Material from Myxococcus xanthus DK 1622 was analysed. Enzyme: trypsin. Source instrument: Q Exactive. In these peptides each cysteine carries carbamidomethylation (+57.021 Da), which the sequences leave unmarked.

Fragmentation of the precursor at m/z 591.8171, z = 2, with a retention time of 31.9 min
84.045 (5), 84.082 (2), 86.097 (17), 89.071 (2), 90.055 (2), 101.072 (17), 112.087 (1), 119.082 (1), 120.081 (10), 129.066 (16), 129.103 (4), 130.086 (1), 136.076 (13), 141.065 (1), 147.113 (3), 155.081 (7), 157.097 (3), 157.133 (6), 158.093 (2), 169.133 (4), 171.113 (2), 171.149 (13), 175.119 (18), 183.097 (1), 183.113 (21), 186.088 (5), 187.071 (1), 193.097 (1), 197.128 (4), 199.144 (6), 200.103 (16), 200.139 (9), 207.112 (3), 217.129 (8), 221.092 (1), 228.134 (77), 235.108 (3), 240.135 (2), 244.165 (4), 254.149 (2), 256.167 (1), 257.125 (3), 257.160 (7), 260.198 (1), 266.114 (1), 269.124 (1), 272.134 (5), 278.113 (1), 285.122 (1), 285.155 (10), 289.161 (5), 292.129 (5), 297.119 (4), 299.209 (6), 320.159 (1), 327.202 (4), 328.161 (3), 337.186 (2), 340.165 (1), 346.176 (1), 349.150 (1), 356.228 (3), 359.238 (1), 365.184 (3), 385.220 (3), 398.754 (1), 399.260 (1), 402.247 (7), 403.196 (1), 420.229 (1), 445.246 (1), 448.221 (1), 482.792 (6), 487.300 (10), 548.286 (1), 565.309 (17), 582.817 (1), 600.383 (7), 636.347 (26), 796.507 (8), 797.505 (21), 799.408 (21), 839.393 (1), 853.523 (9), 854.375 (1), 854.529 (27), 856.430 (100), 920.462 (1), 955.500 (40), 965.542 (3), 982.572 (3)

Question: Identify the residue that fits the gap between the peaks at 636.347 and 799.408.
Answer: The spacing of 163.061 matches tyrosine (Y), whose residue mass is 163.063.

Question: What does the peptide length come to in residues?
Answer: It contains 11 residues.

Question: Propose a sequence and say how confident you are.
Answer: GAVVGYAYLNR (confidence 99%)

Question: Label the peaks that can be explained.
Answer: y7 856.430; b3 228.134; y8 955.500; y5 636.347; y6 799.408; y1 175.119; a2 101.072; imm(L/I) 86.097; y4 565.309; b2 129.066; imm(Y) 136.076; internal VV-CO 171.149; a3 200.139; y3 402.247; internal VV 199.144; a4 299.209; internal GYA 292.129; y2-NH3 272.134; y2 289.161; internal VG-CO 129.103; b4 327.202; internal VG 157.097; internal YA 235.108; internal YA-CO 207.112; y3-NH3 385.220; y1-NH3 158.093; internal AV 171.113; internal VGY 320.159; internal GY-CO 193.097; y4-NH3 548.286; internal GY 221.092; imm(R-NH3) 112.087; internal VVG 256.167; precursor-H2O²⁺ 582.817

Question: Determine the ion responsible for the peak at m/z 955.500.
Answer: The signal at m/z 955.500 is annotated y8: the last 8 residues (VGYAYLNR), charge 1+.

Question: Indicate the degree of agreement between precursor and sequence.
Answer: Using the theoretical m/z of 591.8169, one obtains an error of +0.3 ppm.